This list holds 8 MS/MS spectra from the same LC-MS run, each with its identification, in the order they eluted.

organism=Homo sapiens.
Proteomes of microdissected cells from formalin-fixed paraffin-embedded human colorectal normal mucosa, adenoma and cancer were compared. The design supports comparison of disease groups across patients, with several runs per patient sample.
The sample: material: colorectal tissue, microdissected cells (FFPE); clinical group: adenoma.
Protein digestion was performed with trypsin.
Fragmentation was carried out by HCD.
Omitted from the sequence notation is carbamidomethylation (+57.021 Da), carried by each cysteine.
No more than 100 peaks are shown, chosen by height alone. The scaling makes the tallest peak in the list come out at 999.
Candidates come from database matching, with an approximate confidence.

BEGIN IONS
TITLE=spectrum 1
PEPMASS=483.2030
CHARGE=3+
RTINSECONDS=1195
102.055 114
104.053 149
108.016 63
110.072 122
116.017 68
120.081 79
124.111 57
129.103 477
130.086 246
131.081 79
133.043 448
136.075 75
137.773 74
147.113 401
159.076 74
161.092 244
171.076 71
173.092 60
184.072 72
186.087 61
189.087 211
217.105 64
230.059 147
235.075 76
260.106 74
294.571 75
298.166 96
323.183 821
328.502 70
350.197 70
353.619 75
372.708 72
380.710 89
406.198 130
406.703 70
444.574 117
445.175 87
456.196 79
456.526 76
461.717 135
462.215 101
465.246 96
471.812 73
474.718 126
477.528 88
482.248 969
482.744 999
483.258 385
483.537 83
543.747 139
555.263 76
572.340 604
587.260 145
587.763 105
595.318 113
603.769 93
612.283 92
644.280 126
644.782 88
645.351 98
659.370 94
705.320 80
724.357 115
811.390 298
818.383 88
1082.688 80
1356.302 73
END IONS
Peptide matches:
- CNSM(ox)QSEYREK - 99%
PTMs: oxidation on M4; Neutral mass: 1446.587 Da
Annotated peaks: 102.06 Imm-E, 104.05 Imm-M, 129.10 y1-H2O, 130.09 y1-NH3, 133.04 a1, 136.08 Imm-Y, 147.11 y1, 298.17 y4 2+, 406.20 y6 2+, 406.70 y6 2+ M+1, 461.72 y7-NH3 2+, 462.22 y7-NH3 2+ M+1, 477.53 prec-NH3 3+, 543.75 y8 2+, 555.26 y9-CH4SO 2+, 587.26 y9 2+, 587.76 y9 2+ M+1, 595.32 y4, 612.28 y10-CH4SO 2+, 644.28 y10 2+, 644.78 y10 2+ M+1, 724.36 y5, 811.39 y6

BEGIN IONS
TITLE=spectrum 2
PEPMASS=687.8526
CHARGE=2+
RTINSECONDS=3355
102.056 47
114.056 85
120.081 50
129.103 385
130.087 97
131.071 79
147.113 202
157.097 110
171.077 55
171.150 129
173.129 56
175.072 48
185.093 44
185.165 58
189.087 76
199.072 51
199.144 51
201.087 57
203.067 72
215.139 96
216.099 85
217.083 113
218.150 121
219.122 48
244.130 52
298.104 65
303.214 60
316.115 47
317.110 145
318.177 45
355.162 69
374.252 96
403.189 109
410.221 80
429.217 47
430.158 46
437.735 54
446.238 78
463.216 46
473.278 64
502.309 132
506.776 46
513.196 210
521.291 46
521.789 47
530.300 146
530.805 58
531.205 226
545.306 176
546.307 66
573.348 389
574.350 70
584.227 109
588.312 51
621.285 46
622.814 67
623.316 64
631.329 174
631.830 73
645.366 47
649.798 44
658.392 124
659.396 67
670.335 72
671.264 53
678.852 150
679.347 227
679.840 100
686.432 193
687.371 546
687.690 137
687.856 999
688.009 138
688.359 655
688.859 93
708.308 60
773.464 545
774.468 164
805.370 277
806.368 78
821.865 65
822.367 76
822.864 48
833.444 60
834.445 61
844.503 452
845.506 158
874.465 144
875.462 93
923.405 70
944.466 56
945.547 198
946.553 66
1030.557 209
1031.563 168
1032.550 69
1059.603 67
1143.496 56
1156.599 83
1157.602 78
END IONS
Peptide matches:
- (carb)-ASNNTASIAQARK - 90%
PTMs: carbamylation on the N-terminus; Neutral mass: 1373.691 Da
Annotated peaks: 129.10 y1-H2O, 130.09 y1-NH3, 147.11 y1, 303.21 y2, 374.25 y3, 473.28 y9 2+, 502.31 y4, 521.29 y10-H2O 2+, 521.79 y10-NH3 2+, 530.30 y10 2+, 530.81 y10 2+ M+1, 573.35 y5, 574.35 y5 M+1, 678.85 prec-H2O 2+, 679.35 prec-NH3 2+, 687.86 prec 2+, 688.36 prec 2+ M+1, 688.86 prec 2+ M+2, 773.46 y7, 774.47 y7 M+1, 844.50 y8, 845.51 y8 M+1, 945.55 y9, 946.55 y9 M+1, 1156.60 y11-NH3, 1157.60 y11-NH3 M+1

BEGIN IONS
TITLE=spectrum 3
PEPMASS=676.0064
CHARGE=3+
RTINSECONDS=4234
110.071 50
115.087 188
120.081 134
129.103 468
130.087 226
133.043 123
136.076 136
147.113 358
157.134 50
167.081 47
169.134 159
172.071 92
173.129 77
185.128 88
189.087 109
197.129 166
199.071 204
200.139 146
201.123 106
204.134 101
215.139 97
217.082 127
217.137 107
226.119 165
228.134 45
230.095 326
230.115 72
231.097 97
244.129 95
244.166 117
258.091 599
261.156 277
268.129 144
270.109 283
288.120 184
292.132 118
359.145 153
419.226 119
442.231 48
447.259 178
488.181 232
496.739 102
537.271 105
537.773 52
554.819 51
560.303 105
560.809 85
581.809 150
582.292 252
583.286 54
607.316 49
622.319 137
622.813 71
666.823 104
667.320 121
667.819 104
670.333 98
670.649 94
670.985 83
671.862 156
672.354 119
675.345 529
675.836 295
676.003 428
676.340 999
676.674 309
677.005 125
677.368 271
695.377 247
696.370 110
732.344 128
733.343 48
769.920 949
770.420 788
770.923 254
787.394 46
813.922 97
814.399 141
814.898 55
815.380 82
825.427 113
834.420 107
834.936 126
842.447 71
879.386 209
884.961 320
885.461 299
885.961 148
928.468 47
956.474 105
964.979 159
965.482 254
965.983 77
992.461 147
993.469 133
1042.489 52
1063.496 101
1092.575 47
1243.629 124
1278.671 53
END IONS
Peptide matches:
- PCTEPVVAASARPAGDSVNK - 99%
PTMs: only the fixed ones; Neutral mass: 2024.997 Da
Annotated peaks: 129.10 y1-H2O, 130.09 y1-NH3, 133.04 Imm-C(cam), 147.11 y1, 226.12 int PAG, 230.10 a2, 230.12 int AAS, 231.10 a2 M+1, 244.13 y2-NH3, 258.09 b2, 261.16 y2, 447.26 y4, 488.18 b4, 622.32 y13 2+, 670.33 prec-NH3 3+, 671.86 y14 2+, 676.00 prec 3+, 676.34 prec 3+ M+1, 676.67 prec 3+ M+2, 677.01 prec 3+ M+3, 769.92 y16 2+, 770.42 y16 2+ M+1, 770.92 y16 2+ M+2, 787.39 y8, 825.43 y17-H2O 2+, 884.96 y18 2+, 885.46 y18 2+ M+1, 885.96 y18 2+ M+2, 956.47 y19-NH3 2+, 964.98 y19 2+, 965.48 y19 2+ M+1, 965.98 y19 2+ M+2, 1243.63 y13

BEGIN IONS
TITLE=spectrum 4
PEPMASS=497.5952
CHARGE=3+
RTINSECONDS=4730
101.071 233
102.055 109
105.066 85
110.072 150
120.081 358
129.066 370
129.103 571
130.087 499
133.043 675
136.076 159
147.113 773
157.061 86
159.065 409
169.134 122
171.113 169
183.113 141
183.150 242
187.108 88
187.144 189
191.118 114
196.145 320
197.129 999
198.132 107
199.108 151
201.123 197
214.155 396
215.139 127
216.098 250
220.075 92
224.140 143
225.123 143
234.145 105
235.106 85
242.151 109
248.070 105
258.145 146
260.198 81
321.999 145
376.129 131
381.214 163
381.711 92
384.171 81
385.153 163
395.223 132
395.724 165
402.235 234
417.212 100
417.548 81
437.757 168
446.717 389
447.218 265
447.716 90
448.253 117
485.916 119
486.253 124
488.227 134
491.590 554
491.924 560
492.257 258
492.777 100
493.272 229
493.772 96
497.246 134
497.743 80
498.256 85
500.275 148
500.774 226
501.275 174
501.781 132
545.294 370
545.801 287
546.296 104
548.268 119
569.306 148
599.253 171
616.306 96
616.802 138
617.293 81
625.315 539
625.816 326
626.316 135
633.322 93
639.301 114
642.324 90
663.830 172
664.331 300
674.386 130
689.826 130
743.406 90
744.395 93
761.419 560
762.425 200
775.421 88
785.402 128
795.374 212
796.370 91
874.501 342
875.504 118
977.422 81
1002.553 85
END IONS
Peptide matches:
- QICSQLSERLEK - 99%
PTMs: only the fixed ones; Neutral mass: 1489.764 Da
Annotated peaks: 101.07 a1, 102.06 Imm-E, 129.10 y1-H2O, 130.09 y1-NH3, 133.04 Imm-C(cam), 147.11 y1, 183.11 int LS-H2O, 201.12 int LS, 214.16 a2, 216.10 int SQ, 220.08 int CS-CO, 224.14 b2-H2O, 225.12 b2-NH3, 242.15 b2, 248.07 int CS, 258.15 y2-H2O, 376.13 int CSQ, 381.21 y6 2+, 384.17 b3-H2O, 385.15 b3-NH3, 417.21 y10 3+, 417.55 y10 3+ M+1, 437.76 y7 2+, 491.59 prec-H2O 3+, 491.92 prec-NH3 3+, 492.26 prec-NH3 3+ M+1, 492.78 y8-H2O 2+, 493.27 y8-NH3 2+, 493.77 y8-NH3 2+ M+1, 545.29 y9 2+, 545.80 y9 2+ M+1, 616.31 y10-H2O 2+, 616.80 y10-NH3 2+, 625.32 y10 2+, 625.82 y10 2+ M+1, 626.32 y10 2+ M+2, 663.83 b11-H2O 2+, 674.39 y5, 743.41 y6-H2O, 744.40 y6-NH3, 761.42 y6, 762.43 y6 M+1, 874.50 y7, 875.50 y7 M+1, 1002.55 y8

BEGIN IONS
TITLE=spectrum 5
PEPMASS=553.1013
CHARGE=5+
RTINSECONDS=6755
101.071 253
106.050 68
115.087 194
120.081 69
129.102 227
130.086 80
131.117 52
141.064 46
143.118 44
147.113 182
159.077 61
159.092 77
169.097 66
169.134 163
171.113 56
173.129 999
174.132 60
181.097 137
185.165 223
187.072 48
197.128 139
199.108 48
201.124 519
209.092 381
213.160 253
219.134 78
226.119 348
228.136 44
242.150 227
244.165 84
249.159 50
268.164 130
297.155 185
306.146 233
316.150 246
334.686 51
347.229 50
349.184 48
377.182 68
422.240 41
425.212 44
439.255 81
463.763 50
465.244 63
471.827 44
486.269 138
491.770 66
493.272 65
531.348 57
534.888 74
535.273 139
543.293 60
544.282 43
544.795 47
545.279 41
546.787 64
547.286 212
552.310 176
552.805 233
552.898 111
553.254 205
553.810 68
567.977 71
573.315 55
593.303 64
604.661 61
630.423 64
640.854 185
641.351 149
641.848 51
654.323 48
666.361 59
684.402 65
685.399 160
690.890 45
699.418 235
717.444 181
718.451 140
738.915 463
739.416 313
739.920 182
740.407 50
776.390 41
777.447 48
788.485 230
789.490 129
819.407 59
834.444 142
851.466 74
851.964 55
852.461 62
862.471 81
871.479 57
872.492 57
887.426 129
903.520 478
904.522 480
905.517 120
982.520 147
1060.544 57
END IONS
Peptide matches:
- EPPAPAQQLQPQPVAVQGPEPARVEK - 90%
PTMs: none; Neutral mass: 2760.470 Da
Annotated peaks: 101.07 Imm-Q, 129.10 y1-H2O, 130.09 y1-NH3, 147.11 y1, 199.11 a2, 209.09 b2-H2O, 268.16 int PVA, 297.16 int PAQ, 306.15 b3-H2O, 377.18 b4-H2O, 422.24 int PQPV, 425.21 int PAQQ, 465.24 int PAPAQ, 491.77 y9 2+, 546.79 y10-H2O 2+, 547.29 y10-NH3 2+, 567.98 y16 3+, 593.30 int PAPAQQ, 640.85 y12 2+, 641.35 y12 2+ M+1, 641.85 y12 2+ M+2, 666.36 int PAQQLQ, 699.42 y6, 738.92 y14 2+, 739.42 y14 2+ M+1, 739.92 y14 2+ M+2, 819.41 b8, 851.47 y16 2+, 851.96 y16 2+ M+1, 852.46 y16 2+ M+2, 982.52 y9, 1060.54 b10

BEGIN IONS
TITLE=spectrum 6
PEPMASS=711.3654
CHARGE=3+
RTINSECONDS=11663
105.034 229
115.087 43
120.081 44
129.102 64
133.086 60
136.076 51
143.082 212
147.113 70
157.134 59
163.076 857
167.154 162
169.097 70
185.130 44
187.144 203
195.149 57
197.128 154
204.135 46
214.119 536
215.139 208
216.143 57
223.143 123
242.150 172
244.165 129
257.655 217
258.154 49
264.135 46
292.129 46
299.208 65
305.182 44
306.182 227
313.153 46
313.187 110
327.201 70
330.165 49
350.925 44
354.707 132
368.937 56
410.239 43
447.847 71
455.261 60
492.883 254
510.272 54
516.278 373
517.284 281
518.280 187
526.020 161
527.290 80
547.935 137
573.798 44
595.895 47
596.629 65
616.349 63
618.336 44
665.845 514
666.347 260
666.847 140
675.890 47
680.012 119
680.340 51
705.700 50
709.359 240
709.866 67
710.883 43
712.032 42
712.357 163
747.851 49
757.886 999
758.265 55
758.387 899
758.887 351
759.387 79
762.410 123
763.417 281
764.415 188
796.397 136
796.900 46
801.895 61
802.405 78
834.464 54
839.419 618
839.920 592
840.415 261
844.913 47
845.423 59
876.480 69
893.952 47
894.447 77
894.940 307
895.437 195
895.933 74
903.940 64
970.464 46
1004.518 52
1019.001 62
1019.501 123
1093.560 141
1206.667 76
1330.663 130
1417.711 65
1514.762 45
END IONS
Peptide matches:
- AAALQYPSPSAAQDMVERVK - 99%
PTMs: none; Neutral mass: 2131.074 Da
Annotated peaks: 115.09 a2, 129.10 y1-H2O, 136.08 Imm-Y, 143.08 b2, 147.11 y1, 214.12 b3, 257.66 y4-NH3 2+, 258.15 y4-NH3 2+ M+1, 299.21 a4, 313.19 int ALQ, 327.20 b4, 455.26 b5, 573.80 y10 2+, 665.85 y12 2+, 666.35 y12 2+ M+1, 666.85 y12 2+ M+2, 705.70 prec-NH3 3+, 709.36 y13 2+, 709.87 y13 2+ M+1, 757.89 y14 2+, 758.39 y14 2+ M+1, 758.89 y14 2+ M+2, 759.39 y14 2+ M+3, 802.41 b8, 839.42 y15 2+, 839.92 y15 2+ M+1, 840.42 y15 2+ M+2, 894.45 y16-H2O 2+, 894.94 y16-NH3 2+, 895.44 y16-NH3 2+ M+1, 895.93 y16-NH3 2+ M+2, 1004.52 y8, 1330.66 y12, 1417.71 y13, 1514.76 y14

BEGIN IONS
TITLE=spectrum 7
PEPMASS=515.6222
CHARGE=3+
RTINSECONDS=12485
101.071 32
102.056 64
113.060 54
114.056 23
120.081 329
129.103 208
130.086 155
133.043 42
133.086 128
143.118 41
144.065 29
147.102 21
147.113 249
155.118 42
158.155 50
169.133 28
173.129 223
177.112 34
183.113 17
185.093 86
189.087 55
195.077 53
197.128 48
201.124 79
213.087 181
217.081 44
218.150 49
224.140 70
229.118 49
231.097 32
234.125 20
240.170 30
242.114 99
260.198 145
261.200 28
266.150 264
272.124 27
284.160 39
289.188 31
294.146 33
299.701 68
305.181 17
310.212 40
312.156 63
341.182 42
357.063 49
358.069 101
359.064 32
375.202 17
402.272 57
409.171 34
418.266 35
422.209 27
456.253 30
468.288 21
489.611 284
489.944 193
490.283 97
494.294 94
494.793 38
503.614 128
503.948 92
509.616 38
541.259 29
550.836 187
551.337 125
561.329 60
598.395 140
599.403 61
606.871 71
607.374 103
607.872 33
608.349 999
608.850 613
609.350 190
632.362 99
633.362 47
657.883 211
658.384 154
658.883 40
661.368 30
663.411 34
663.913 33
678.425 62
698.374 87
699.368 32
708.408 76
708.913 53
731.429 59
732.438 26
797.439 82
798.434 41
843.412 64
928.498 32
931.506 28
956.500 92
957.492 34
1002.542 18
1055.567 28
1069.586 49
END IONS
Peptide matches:
- (ac)-STVDLARVGACILK - 99%
PTMs: acetylation on the N-terminus; Neutral mass: 1543.845 Da
Annotated peaks: 102.06 a1, 129.10 y1-H2O, 130.09 y1-NH3, 133.04 Imm-C(cam), 147.11 y1, 213.09 b2-H2O, 231.10 b2, 260.20 y2, 261.20 y2 M+1, 312.16 b3-H2O, 494.29 y9 2+, 494.79 y9 2+ M+1, 509.62 prec-H2O 3+, 550.84 y10 2+, 551.34 y10 2+ M+1, 608.35 y11 2+, 608.85 y11 2+ M+1, 609.35 y11 2+ M+2, 657.88 y12 2+, 658.38 y12 2+ M+1, 658.88 y12 2+ M+2, 661.37 y6, 708.41 y13 2+, 708.91 y13 2+ M+1

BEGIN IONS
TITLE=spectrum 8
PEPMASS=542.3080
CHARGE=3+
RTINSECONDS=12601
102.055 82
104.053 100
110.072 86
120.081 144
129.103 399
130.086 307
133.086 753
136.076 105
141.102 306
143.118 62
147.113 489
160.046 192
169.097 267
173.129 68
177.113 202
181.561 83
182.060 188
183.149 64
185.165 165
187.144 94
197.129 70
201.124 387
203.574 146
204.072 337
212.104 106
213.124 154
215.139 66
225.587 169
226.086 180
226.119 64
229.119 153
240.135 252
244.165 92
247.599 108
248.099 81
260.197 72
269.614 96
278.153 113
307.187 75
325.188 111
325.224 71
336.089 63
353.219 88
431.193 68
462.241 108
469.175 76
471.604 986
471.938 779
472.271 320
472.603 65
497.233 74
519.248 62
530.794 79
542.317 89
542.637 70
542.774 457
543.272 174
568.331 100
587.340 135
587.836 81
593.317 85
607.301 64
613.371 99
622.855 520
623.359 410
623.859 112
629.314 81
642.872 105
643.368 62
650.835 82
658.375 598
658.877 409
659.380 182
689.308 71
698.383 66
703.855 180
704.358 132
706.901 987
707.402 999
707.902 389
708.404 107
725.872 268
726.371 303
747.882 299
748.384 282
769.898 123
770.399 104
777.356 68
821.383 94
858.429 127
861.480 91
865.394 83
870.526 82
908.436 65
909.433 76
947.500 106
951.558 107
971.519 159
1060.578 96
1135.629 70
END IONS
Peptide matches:
- (ac)-AVPAALILRESPSMK - 99%
PTMs: acetylation on the N-terminus; Neutral mass: 1623.902 Da
Annotated peaks: 102.06 Imm-E, 104.05 Imm-M, 129.10 y1-H2O, 130.09 y1-NH3, 147.11 y1, 213.12 b2, 240.14 int PAA, 278.15 y2, 353.22 int PAAL, 462.24 y4, 471.60 y13 3+, 471.94 y13 3+ M+1, 472.27 y13 3+ M+2, 472.60 y13 3+ M+3, 530.79 y9 2+, 587.34 y10 2+, 587.84 y10 2+ M+1, 622.86 y11 2+, 623.36 y11 2+ M+1, 623.86 y11 2+ M+2, 658.38 y12 2+, 658.88 y12 2+ M+1, 659.38 y12 2+ M+2, 698.38 y13-NH3 2+, 706.90 y13 2+, 707.40 y13 2+ M+1, 707.90 y13 2+ M+2, 708.40 y13 2+ M+3, 947.50 y8, 1060.58 y9